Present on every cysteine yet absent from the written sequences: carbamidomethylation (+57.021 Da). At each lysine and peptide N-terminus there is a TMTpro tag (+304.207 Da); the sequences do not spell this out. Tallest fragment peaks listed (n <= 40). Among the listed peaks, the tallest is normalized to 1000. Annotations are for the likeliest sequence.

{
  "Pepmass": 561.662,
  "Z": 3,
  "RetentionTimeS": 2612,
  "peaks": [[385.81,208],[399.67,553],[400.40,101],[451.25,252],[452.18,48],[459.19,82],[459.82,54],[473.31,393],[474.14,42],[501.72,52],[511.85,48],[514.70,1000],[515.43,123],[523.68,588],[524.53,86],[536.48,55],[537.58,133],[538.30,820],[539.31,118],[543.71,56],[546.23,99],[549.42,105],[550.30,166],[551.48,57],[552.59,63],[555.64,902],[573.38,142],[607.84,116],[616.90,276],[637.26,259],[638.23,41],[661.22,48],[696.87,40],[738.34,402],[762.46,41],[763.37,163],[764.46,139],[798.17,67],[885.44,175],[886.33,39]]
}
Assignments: [(451.25, "y1"), (538.30, "y2"), (637.26, "y3"), (738.34, "y4"), (885.44, "y5"), (511.85, "y6^2"), (661.22, "b4"), (399.67, "b5^2"), (473.31, "b6^2"), (523.68, "b7^2"), (573.38, "b8^2"), (616.90, "b9^2"), (459.19, "b2-18"), (546.23, "b3-18"), (514.70, "b7-18^2"), (607.84, "b9-18^2"), (555.64, "precursor-18^3"), (452.18, "y1 M+1"), (539.31, "y2 M+1"), (638.23, "y3 M+1"), (886.33, "y5 M+1")]
Call: TASPHFTVSK
Probability correct: 0.99
Also possible: n/a
Modifications: only the fixed ones | Theoretical neutral mass: 1681.9649 Da | Intensity explained: 79% | Backbone bonds with an ion: 6 of 9 | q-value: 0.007 | Source protein: Titin (TTN, Q8WZ42) | Stretches of unproven order: T1-P4

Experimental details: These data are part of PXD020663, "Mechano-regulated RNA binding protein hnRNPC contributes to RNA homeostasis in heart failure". The sample was sourced from Homo sapiens. The sample was digested using trypsin. Run on Orbitrap Fusion Lumos, fragmented with CID. The fragment scans are low resolution (about ±0.5 m/z).